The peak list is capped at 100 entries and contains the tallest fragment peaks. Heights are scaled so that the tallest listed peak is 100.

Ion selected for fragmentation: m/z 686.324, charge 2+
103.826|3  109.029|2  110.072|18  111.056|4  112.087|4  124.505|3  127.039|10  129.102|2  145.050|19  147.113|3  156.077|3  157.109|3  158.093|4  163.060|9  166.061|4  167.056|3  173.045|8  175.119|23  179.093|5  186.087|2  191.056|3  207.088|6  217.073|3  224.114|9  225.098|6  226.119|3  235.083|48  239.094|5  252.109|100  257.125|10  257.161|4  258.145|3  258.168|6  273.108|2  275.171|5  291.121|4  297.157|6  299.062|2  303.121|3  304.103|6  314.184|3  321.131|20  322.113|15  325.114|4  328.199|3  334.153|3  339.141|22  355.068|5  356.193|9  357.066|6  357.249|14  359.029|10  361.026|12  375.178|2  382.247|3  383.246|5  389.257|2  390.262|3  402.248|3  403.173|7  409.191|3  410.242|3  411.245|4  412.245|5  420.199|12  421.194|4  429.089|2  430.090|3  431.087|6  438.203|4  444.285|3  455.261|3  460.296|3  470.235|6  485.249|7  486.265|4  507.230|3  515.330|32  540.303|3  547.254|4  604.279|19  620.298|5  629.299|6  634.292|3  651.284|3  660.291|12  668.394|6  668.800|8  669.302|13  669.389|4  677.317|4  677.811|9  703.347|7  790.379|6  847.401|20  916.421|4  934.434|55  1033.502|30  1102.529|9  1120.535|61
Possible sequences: {"NHSVSGSVGGGGGGSR": "99%"}
Elemental formula: C52H86N22O22
Matched intensity: 58%
Cleavages seen: 10 of 15
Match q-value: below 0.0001
Source protein: Uncharacterized protein (CHLRE_10g432770v5, A0A2K3D9Z2)
Position in protein: 292-307
Species: Chlamydomonas reinhardtii
Observed mass: 1370.633 Da
Order not fixed by the main ion series: G10-S15
Explained peaks:
| m/z | ion |
|---|---|
| 110.072 | Imm-H |
| 112.087 | Imm-R-NH3 |
| 157.109 | y1-H2O |
| 158.093 | y1-NH3 |
| 175.119 | y1 |
| 207.088 | internal HS-H2O |
| 224.114 | a2 |
| 225.098 | internal HS |
| 235.083 | b2-NH3 |
| 252.109 | b2 |
| 321.131 | b3-H2O |
| 322.113 | b3-NH3 |
| 339.141 | b3 |
| 420.199 | b4-H2O |
| 507.230 | b5-H2O |
| 547.254 | y7 |
| 604.279 | y8 |
| 620.298 | y15-H2O²⁺ |
| 629.299 | y15²⁺ |
| 651.284 | b7-H2O |
| 677.317 | precursor-H2O²⁺ |
| 677.811 | precursor-NH3²⁺ |
| 703.347 | y9 |
| 790.379 | y10 |
| 847.401 | y11 |
| 916.421 | y12-H2O |
| 934.434 | y12 |
| 1033.502 | y13 |
| 1102.529 | y14-H2O |
| 1120.535 | y14 |

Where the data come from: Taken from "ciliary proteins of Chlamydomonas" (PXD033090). Sample source (organism): Chlamydomonas reinhardtii. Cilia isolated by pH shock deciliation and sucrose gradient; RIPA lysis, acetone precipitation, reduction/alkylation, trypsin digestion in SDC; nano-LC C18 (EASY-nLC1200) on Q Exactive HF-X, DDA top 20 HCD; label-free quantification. Conditions of this sample: strain: 21gr (CC-1690, mt+); genotype: wild type; material: cilia. The proteins underwent trypsin digestion. Fragmentation = HCD.